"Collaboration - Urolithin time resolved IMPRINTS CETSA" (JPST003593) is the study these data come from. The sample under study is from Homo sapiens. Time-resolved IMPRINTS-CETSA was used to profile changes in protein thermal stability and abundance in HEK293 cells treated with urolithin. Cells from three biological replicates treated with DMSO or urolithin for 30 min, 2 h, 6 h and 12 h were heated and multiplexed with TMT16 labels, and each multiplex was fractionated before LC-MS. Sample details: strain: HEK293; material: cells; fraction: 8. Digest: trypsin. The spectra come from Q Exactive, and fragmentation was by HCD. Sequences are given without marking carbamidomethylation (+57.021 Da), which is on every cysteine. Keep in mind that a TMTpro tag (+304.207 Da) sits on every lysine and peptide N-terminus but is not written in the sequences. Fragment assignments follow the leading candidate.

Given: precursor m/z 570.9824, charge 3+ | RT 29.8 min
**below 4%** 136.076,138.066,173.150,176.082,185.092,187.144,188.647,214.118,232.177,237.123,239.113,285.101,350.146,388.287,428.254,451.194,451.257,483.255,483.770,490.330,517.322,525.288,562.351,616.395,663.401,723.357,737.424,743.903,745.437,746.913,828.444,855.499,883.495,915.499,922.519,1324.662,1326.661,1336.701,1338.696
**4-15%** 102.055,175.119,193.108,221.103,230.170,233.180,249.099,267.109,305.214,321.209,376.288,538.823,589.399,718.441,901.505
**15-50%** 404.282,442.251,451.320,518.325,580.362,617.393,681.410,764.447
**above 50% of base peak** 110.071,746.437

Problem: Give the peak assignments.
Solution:
451.320: y_1 +K
580.362: y_2 +E
681.410: y_3 +T
828.444: y_4 +M[Oxidation]
483.255: y_5^2 +H
404.282: b_1 +V
518.325: b_2 +N
617.393: b_3 +V
746.437: b_4 +E
883.495: b_5 +H
442.251: b_5^2
562.351: y_2-H2O
663.401: y_3-H2O
764.447: y_4-CH4SO
901.505: y_5-CH4SO
451.257: y_5-CH4SO^2
376.288: a_1
490.330: a_2
589.399: a_3
718.441: a_4
855.499: a_5
214.118: int(NV)
239.113: int(EH-CO)
249.099: int(EH-H2O)
267.109: int(EH)
285.101: int(HM[Oxidation])
102.055: immonium E
110.071: immonium H
305.214: intact tag

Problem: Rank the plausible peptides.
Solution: VNVEHM[Oxidation]TEK
Confidence: very high, 99%

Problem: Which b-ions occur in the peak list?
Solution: b1, b2, b3, b4 and b5.

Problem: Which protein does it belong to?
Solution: ATP-dependent 6-phosphofructokinase, liver type (PFKL, P17858), residues 606 to 614.